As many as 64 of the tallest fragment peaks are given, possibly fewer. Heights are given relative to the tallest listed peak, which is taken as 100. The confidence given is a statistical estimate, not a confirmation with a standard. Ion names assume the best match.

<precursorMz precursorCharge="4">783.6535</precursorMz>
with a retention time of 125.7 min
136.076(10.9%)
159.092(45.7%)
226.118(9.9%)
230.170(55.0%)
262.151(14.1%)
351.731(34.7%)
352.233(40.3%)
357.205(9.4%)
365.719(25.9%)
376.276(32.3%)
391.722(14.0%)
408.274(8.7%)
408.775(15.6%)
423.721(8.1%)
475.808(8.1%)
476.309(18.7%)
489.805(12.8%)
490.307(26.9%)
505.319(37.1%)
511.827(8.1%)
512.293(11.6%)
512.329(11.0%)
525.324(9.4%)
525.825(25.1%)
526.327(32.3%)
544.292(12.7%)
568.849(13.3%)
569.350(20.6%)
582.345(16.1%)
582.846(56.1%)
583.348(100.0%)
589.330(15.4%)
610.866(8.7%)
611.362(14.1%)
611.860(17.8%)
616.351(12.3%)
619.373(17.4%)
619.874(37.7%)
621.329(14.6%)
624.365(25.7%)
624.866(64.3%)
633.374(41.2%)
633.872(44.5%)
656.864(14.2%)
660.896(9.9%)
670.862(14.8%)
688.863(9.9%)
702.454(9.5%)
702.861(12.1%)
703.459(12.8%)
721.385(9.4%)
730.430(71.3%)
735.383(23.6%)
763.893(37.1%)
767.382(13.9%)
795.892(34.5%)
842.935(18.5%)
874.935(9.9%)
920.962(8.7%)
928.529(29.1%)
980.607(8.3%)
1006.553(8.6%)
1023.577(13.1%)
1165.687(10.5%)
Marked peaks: {"136.08": "Imm-Y", "159.09": "Imm-W", "230.17": "tag ion", "357.21": "b4-H2O^2", "365.72": "y4^2", "376.28": "y1", "423.72": "b5^2", "505.32": "y2", "544.29": "b7^2", "616.35": "y3-NH3", "621.33": "b9^2", "633.37": "y3", "702.86": "b10^2", "730.43": "y4", "767.38": "b11^2", "795.89": "b12^2", "928.53": "y6"}
Sequence: [TMT6plex]-MTRP[Oxidation]DLQPGYEGWQALDPTPQEK[TMT6plex]
Conf.: 65%
Other possibilities: [TMT6plex]-M[Oxidation]TRPDLQPGYEGWQALDPTPQEK[TMT6plex] (30%)
Organism: Sus scrofa
Observed mass: 3130.585 Da

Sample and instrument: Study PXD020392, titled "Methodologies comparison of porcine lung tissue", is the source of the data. In terms of species, the sample is from Sus scrofa domesticus. The sample: material: lung tissue; tmt mix: control and hydrogen sulfide inhalation lung samples; fraction: fraction 4. Digestion protease: trypsin. Mass spectrometer Orbitrap Fusion Lumos, fragmentation HCD.